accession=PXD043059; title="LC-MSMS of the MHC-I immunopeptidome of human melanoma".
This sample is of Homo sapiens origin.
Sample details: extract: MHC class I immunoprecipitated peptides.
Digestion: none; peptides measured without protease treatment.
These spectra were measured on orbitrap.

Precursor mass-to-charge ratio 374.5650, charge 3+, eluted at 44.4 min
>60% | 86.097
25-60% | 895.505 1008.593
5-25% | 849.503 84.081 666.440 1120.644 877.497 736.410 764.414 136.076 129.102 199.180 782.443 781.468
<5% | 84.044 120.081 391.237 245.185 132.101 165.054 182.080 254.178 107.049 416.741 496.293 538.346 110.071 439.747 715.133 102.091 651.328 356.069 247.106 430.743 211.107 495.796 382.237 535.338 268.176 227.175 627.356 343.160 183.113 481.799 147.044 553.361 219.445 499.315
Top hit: ILNDKRHIL (99%)
Modified residues: none | Theoretical neutral mass: 1120.6717 Da | Precursor mass error: +1.3 ppm | Intensity explained: 72% | Cleavages seen: 7 of 8 | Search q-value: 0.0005 | From protein: WD repeat-containing protein 48 (WDR48, Q8TAF3) | Species: Homo sapiens | Order not fixed by the main ion series: R6-H7
What each peak is:
| m/z | ion |
|---|---|
| 84.081 | immonium K-NH3 |
| 86.097 | immonium L/I |
| 110.071 | immonium H |
| 132.101 | y1 |
| 199.180 | a2 |
| 227.175 | b2 |
| 245.185 | y2 |
| 343.160 | internal LND |
| 391.237 | y6^2 |
| 430.743 | b7-NH3^2 |
| 439.747 | y7-NH3^2 |
| 495.796 | b8^2 |
| 496.293 | y8-NH3^2 |
| 538.346 | y4 |
| 666.440 | y5 |
| 781.468 | y6 |
| 849.503 | a7 |
| 877.497 | b7 |
| 895.505 | y7 |
| 1008.593 | y8 |